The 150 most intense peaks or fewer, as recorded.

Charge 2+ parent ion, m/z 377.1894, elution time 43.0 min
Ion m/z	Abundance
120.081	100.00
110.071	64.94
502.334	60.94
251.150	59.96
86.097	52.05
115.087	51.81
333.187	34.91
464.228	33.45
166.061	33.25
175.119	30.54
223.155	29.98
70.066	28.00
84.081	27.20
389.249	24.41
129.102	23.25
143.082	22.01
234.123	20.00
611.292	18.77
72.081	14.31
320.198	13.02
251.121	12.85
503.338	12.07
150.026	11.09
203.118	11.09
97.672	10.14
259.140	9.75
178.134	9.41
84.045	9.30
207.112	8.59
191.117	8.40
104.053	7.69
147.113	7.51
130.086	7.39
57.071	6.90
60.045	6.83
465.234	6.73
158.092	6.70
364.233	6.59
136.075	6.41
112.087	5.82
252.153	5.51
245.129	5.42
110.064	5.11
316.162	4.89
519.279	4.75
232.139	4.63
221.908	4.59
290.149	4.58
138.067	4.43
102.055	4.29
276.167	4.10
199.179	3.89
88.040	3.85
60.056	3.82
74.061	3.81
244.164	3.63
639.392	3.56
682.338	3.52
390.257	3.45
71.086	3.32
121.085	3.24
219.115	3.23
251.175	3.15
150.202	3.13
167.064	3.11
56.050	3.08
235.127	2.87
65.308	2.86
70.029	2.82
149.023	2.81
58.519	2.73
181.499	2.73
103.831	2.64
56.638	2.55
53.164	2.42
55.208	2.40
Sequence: AAFMTGR
Confidence: 0.99
Elemental formula: C32H52N10O9S
Calculated mass: 752.3639 Da
Matched intensity: 33%
Cleavages seen: 6 of 6
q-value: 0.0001
From protein: Steryl-sulfatase (STS, P08842)
Location: 80-86
Species: Homo sapiens
Explained peaks:
175.119	y_1
232.139	y_2
333.187	y_3
464.228	y_4
611.292	y_5
682.338	y_6
143.082	b_2
290.149	b_3
158.092	y_1-NH3
316.162	y_3-NH3
115.087	a_2
74.061	immonium T
104.053	immonium M
112.087	immonium R-NH3
120.081	immonium F
121.085	immonium F 13C
465.234	y_4 13C

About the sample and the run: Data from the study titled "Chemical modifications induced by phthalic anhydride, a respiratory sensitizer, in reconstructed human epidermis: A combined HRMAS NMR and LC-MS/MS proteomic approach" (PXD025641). Biological source: Homo sapiens. The enzyme used for digestion was trypsin. Data acquired on Q Exactive HF.